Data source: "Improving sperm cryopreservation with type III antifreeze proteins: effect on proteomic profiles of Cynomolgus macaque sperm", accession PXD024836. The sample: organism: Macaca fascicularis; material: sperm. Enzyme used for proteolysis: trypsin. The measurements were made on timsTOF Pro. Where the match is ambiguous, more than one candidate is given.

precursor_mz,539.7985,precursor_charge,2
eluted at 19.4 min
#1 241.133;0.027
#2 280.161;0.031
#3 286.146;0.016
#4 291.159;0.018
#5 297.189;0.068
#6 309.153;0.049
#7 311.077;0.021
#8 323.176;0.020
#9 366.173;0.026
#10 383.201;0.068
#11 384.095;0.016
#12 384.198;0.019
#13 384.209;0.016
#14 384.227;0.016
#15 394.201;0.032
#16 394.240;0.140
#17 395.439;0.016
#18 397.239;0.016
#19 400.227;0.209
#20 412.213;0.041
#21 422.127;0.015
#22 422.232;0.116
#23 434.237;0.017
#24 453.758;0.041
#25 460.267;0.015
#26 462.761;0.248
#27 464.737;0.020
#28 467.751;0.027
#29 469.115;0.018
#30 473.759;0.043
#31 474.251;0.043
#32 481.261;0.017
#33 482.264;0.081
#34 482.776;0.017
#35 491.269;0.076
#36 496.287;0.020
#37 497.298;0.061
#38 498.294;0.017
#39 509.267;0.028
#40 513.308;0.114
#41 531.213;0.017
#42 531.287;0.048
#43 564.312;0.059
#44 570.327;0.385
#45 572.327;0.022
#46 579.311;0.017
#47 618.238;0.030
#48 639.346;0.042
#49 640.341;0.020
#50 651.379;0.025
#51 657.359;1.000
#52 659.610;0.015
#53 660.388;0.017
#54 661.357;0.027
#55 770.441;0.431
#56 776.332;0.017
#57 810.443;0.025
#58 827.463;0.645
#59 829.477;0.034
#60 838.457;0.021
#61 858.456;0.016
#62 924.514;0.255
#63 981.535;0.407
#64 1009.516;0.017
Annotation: 657.359: y6, 827.463: y8, 770.441: y7, 981.535: y10, 570.327: y5, 924.514: y9, 462.761: y9^2+, 400.227: y3, 394.240: a5, 422.232: b5, 513.308: y4, 482.264: y10-H2O^2+, 491.269: y10^2+, 383.201: y3-NH3, 309.153: b4, 531.287: precursor-NH3^2+, 639.346: y6-H2O, 453.758: y9-H2O^2+, 412.213: int(PGLSG), 509.267: b6, 661.357: b8-H2O, 810.443: y8-NH3, 286.146: y2-NH3
Putative IDs:
1. PGPGLSGLPQR (99%)
Mods: none; Theoretical neutral mass: 1077.5931 Da; Mass error: -9.9 ppm; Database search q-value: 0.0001; Precursor neutral mass: 1077.582 Da; Stretches of unproven order: P9-R11